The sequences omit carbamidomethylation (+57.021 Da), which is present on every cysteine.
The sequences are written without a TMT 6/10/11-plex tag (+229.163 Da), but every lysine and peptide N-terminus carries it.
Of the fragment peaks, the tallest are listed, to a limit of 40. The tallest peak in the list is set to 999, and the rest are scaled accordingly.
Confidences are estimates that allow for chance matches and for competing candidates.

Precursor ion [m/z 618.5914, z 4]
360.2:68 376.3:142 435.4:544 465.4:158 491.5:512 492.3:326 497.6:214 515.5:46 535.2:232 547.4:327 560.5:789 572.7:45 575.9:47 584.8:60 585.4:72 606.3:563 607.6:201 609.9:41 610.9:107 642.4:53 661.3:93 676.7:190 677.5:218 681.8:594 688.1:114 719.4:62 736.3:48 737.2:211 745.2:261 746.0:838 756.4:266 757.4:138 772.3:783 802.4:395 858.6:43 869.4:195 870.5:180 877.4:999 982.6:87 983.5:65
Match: EDPANILQELPAPLLDDK and a sodium ion in place of a proton (+21.982 Da), position not fixed by the fragments (confidence 90%)
From protein: Elongator complex protein 4 (ELP4, Q96EB1)
Fragment annotation: y1 376.3, y2 491.5, y3 606.3, y4 719.4, y4++ 360.2, y6++ 465.4, y10++ 681.8, y11++ 745.2, y12++ 802.4, y13++ 858.6, b4 642.4, b5 756.4, b6 869.4, b6++ 435.4, b7 982.6, b10++ 688.1, b12++ 772.3, b14++ 877.4, b5 iso1 757.4

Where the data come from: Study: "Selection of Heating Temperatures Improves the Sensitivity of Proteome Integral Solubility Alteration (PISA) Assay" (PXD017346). Organism(s): Homo sapiens. Recorded for this sample: material: cell line lysate. Enzyme: trypsin. Instrument = Orbitrap Fusion; fragmentation = CID. Expect fragment mass errors of up to 0.5 m/z.